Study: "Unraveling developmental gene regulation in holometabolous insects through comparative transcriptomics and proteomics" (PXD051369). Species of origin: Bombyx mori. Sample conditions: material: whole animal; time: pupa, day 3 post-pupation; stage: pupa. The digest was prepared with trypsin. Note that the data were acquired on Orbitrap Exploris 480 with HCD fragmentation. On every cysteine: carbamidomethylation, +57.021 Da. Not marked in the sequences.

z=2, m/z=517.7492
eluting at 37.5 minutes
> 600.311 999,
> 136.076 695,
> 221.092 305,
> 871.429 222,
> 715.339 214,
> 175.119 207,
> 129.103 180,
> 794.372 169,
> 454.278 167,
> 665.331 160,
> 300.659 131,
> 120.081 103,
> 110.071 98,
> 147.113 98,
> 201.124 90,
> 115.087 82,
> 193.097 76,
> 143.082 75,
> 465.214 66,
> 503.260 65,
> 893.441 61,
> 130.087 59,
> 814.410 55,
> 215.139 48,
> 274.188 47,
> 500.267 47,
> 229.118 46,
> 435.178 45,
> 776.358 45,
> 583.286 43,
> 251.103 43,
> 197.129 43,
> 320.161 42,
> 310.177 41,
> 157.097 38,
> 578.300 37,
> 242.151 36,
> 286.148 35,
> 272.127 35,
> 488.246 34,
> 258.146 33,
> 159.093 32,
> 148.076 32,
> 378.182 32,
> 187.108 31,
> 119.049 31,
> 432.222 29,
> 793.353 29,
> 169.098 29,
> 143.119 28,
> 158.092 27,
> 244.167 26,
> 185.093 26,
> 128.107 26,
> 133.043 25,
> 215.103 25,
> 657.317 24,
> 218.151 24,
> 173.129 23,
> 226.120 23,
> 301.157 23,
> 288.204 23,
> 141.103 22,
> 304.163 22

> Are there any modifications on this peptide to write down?
No.

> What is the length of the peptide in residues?
It has 9 residues.

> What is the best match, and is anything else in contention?
- YGVDPAQER 99%

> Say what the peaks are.
m/z 175.119: y1+
m/z 304.163: y2+
m/z 432.222: y3+
m/z 503.260: y4+
m/z 600.311: y5+
m/z 300.659: y5++
m/z 715.339: y6+
m/z 814.410: y7+
m/z 871.429: y8+
m/z 221.092: b2+
m/z 320.161: b3+
m/z 158.092: y1-NH3+
m/z 286.148: y2-H2O+
m/z 583.286: y5-NH3+
m/z 193.097: a2+
m/z 129.103: GV-CO internal
m/z 141.103: PA-CO internal
m/z 157.097: GV internal
m/z 169.098: PA internal
m/z 187.108: VD-CO internal
m/z 215.103: VD internal
m/z 272.127: GVD internal
m/z 136.076: Imm-Y